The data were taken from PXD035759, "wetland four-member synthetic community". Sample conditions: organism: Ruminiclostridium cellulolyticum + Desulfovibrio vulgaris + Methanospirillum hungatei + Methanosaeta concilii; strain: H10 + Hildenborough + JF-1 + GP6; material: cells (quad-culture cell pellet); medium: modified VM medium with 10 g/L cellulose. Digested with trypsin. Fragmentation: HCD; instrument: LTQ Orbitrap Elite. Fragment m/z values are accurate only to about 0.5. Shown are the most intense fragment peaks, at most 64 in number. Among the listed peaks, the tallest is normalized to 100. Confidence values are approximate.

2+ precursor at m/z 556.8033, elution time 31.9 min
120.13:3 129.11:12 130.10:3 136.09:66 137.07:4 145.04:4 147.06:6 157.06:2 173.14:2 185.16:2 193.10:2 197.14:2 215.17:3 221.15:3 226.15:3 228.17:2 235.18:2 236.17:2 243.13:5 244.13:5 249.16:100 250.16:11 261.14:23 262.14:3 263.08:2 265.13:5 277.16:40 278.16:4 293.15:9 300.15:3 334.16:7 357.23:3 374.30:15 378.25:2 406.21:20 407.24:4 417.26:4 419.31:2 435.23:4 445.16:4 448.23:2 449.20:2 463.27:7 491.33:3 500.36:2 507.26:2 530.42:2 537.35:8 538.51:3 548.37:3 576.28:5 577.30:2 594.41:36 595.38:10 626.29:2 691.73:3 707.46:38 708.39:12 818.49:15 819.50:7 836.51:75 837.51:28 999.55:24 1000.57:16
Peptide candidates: {"LYELGYINK": "99%"}
Error: +0.6 ppm | Cleavages seen: 8 of 8
Fragment matches:
a(2) 249.16
y(7) 836.51
imm. Y 136.09
b(2) 277.16
y(6) 707.46
y(5) 594.41
y(7) isotope 837.51
y(8) 999.55
y(2) 261.14
b(3) 406.21
y(8) isotope 1000.57
y(7)-H2O 818.49
y(3) 374.30
y(1)-H2O 129.11
y(6) isotope 708.39
y(5) isotope 595.38
y(4) 537.35
y(1) 147.06
y(2)-H2O 243.13
b(3) isotope 407.24
y(4) isotope 538.51
y(3)-NH3 357.23
y(8)^2+ 500.36
a(3) 378.25